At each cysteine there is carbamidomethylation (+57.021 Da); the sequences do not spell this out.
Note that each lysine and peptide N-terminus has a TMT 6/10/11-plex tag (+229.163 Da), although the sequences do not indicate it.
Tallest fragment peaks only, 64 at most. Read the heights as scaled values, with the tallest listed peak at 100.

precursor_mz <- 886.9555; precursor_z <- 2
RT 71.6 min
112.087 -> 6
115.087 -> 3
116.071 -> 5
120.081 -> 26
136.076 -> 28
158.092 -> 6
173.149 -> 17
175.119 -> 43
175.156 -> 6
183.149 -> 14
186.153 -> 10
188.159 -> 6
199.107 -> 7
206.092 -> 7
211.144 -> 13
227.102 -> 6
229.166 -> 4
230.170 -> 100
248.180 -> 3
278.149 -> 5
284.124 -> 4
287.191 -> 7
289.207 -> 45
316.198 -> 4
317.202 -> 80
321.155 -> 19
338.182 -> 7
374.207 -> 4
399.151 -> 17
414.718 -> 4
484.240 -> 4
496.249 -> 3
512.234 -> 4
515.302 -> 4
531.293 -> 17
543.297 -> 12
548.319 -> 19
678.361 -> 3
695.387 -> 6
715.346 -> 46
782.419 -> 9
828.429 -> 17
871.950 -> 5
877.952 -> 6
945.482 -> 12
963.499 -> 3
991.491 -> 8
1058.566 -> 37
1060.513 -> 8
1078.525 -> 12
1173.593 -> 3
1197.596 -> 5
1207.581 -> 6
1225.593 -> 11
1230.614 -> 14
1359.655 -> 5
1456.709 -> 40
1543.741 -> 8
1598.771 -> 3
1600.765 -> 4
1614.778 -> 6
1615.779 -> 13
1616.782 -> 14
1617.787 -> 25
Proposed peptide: SPEGDIYSFPIYR
Assignment confidence: firm, 99%
Could also be: none close
Modified residues: only the fixed ones
Precursor mass error: -1.1 ppm
Intensity explained: 82%
Bond coverage: 11 of 12
Neutral mass: 1771.896 Da
Order taken from the database: P10-I11
Matched peaks:
112.087 -> 6 imm R-NH3
115.087 -> 3 ?
116.071 -> 5 ?
120.081 -> 26 imm F
136.076 -> 28 imm Y
158.092 -> 6 y(1)-NH3
173.149 -> 17 ?
175.119 -> 43 y(1)
175.156 -> 6 ?
183.149 -> 14 int. PI-CO
186.153 -> 10 ?
188.159 -> 6 ?
199.107 -> 7 int. PE-CO
206.092 -> 7 ?
211.144 -> 13 int. PI
227.102 -> 6 int. PE
229.166 -> 4 ?
230.170 -> 100 intact tag
248.180 -> 3 ?
278.149 -> 5 ?
284.124 -> 4 int. PEG
287.191 -> 7 ?
289.207 -> 45 a(1)
316.198 -> 4 ?
317.202 -> 80 b(1)
321.155 -> 19 y(2)-NH3
338.182 -> 7 y(2)
374.207 -> 4 int. PIY
399.151 -> 17 int. PEGD
414.718 -> 4 ?
484.240 -> 4 ?
496.249 -> 3 ?
512.234 -> 4 int. PEGDI
515.302 -> 4 a(3)
531.293 -> 17 y(4)-NH3
543.297 -> 12 b(3)
548.319 -> 19 y(4)
678.361 -> 3 y(5)-NH3
695.387 -> 6 y(5)
715.346 -> 46 b(5)
782.419 -> 9 y(6)
828.429 -> 17 b(6)
871.950 -> 5 ?
877.952 -> 6 p-H2O++
945.482 -> 12 y(7)
963.499 -> 3 a(7)
991.491 -> 8 b(7)
1058.566 -> 37 y(8)
1060.513 -> 8 b(8)-H2O
1078.525 -> 12 b(8)
1173.593 -> 3 y(9)
1197.596 -> 5 a(9)
1207.581 -> 6 b(9)-H2O
1225.593 -> 11 b(9)
1230.614 -> 14 y(10)
1359.655 -> 5 y(11)
1456.709 -> 40 y(12)
1543.741 -> 8 ?
1598.771 -> 3 ?
1600.765 -> 4 ?
1614.778 -> 6 ?
1615.779 -> 13 ?
1616.782 -> 14 ?
1617.787 -> 25 ?

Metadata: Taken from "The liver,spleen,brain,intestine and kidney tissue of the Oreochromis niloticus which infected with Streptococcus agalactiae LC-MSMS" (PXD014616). The biological source of the sample is Oreochromis niloticus niloticus. Conditions of this sample: fraction: 10. Enzymatic digestion was performed using trypsin. Note that the data were acquired on Q Exactive with HCD fragmentation.